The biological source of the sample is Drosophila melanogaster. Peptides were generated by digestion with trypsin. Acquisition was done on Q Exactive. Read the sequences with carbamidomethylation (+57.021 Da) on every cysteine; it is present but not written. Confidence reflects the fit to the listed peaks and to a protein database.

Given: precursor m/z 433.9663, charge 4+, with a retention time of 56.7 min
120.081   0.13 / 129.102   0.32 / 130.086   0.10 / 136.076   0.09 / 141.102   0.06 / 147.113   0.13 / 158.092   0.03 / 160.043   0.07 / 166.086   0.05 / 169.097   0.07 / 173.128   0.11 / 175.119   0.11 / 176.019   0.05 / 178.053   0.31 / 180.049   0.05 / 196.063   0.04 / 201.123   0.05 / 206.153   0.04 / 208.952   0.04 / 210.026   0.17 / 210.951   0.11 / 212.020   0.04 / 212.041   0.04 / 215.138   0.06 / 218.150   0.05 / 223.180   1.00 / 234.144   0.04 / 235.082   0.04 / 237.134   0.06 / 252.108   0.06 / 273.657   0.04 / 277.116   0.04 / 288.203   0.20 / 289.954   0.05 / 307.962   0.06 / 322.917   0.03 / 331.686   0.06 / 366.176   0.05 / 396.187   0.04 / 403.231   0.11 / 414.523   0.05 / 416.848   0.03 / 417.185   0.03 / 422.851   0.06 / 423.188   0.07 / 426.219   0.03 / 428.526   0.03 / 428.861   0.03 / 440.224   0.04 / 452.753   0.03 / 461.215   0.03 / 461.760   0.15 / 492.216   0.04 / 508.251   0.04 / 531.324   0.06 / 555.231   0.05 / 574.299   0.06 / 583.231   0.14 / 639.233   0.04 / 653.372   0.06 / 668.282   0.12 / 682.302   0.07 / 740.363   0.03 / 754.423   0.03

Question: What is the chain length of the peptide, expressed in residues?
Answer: The peptide has 16 residues.

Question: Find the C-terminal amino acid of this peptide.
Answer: K, that is, lysine.

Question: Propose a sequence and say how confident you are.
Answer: VHEGCVEPATHNALAK
Reliability: 99%

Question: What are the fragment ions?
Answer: 129.102 y1-H2O | 461.760 y9++ | 583.231 b5 | 147.113 y1 | 130.086 y1-NH3 | 682.302 b6 | 653.372 y6 | 237.134 b2 | 218.150 y2 | 555.231 a5 | 366.176 b3 | 201.123 y2-NH3 | 452.753 y9-H2O++ | 754.423 y7

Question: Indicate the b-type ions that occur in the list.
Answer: b2, b3, b5 and b6.

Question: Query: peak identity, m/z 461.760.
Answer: At m/z 461.760 the ion is y9++, which denotes the last 9 residues (PATHNALAK), charge 2+.